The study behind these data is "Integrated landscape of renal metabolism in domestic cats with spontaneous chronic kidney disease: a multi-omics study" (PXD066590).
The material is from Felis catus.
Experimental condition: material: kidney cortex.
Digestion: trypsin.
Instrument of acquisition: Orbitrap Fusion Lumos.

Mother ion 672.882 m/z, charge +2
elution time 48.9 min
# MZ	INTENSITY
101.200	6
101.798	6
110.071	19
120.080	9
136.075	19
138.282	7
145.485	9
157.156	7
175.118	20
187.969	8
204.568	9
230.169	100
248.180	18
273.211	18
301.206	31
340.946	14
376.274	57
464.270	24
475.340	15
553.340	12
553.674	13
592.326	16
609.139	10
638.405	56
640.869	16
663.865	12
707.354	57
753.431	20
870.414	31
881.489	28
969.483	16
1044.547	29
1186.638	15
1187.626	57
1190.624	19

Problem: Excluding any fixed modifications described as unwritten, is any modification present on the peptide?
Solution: Yes, it is modified: a TMT 6/10/11-plex tag on the N-terminus, deamidation on N4 and a TMT 6/10/11-plex tag on K7.

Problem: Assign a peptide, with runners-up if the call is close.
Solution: [TMT6plex]-AYQN[Deamidated]YVK[TMT6plex]
Assignment confidence: very high, 99%

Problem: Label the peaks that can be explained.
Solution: [(136.075, "immonium Y"), (230.169, "whole tag"), (273.211, "a1"), (301.206, "b1"), (376.274, "y1"), (464.270, "b2"), (475.340, "y2"), (592.326, "b3"), (638.405, "y3"), (707.354, "b4"), (753.431, "y4"), (870.414, "b5"), (881.489, "y5"), (969.483, "b6"), (1044.547, "y6")]